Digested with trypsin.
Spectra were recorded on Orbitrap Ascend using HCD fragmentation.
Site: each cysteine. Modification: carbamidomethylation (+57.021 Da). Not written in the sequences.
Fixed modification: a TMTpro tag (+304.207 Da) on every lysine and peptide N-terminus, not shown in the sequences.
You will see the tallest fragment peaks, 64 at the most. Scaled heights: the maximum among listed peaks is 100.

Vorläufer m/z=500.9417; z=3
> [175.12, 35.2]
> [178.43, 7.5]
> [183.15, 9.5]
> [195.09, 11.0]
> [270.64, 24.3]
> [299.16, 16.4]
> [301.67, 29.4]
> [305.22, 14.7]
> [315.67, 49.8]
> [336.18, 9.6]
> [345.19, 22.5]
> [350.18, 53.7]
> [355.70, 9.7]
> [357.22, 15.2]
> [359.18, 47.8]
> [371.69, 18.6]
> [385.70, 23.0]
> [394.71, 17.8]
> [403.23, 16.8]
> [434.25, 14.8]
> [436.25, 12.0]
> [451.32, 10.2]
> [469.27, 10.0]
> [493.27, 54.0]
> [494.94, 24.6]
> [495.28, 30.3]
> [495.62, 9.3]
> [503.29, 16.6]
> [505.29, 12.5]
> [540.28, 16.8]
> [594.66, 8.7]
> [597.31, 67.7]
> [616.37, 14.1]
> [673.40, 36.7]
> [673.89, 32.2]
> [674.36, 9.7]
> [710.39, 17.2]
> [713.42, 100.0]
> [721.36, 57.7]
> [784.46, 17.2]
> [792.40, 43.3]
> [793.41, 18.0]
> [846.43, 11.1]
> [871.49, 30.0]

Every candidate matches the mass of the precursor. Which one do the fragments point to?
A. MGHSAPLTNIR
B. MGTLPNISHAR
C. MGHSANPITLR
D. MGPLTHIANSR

Result: A, MGHSAPLTNIR. In terms of matched b and y ions, the counts are 12 for A, 3 for B, 10 for C and 3 for D.

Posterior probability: 99%
What each peak is: {"175.12": "y1+", "503.29": "y4+", "616.37": "y5+", "713.42": "y6+", "357.22": "y6++", "784.46": "y7+", "871.49": "y8+", "436.25": "b1+", "493.27": "b2+", "315.67": "b3++", "359.18": "b4++", "394.71": "b5++", "350.18": "b4-H2O++", "385.70": "b5-H2O++", "494.94": "precursor-H2O+++", "495.28": "precursor-NH3+++", "195.09": "internal-GH"}